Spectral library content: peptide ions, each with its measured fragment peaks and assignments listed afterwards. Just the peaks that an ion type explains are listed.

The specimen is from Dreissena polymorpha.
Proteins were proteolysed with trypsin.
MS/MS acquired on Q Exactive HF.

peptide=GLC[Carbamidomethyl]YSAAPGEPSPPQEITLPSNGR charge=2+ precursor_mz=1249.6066
175.118 0.04 = y1
232.140 0.03 = y2
284.124 0.05 = internal PGE
331.142 0.04 = b3
530.268 0.72 = y5
643.345 0.08 = y6
654.850 0.12 = y12 2+
695.317 0.04 = a7
705.302 0.05 = b7-H2O
723.309 0.09 = b7
744.396 0.15 = y7
857.485 0.09 = y8
888.448 0.15 = y17 2+
1006.429 0.03 = b10
1308.697 0.34 = y12
1492.771 0.71 = y14
1678.838 0.04 = y16
1775.895 1.00 = y17
1846.923 0.09 = y18
1917.979 0.05 = y19
ID confidence: 99%

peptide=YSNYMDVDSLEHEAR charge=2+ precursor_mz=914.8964
136.075 0.87 = immonium Y
175.119 0.46 = y1
202.083 0.09 = internal SN
223.108 0.12 = a2
233.092 0.09 = b2-H2O
246.156 0.26 = y2
251.102 0.12 = b2
347.131 0.09 = b3-H2O
365.145 0.54 = b3
375.197 0.07 = y3
512.254 0.48 = y4
641.299 0.32 = y5
754.382 0.10 = y6
841.418 0.68 = y7
956.441 0.82 = y8
1055.503 0.58 = y9
1170.537 1.00 = y10
1301.568 0.73 = y11
1464.642 0.23 = y12
ID confidence: 99%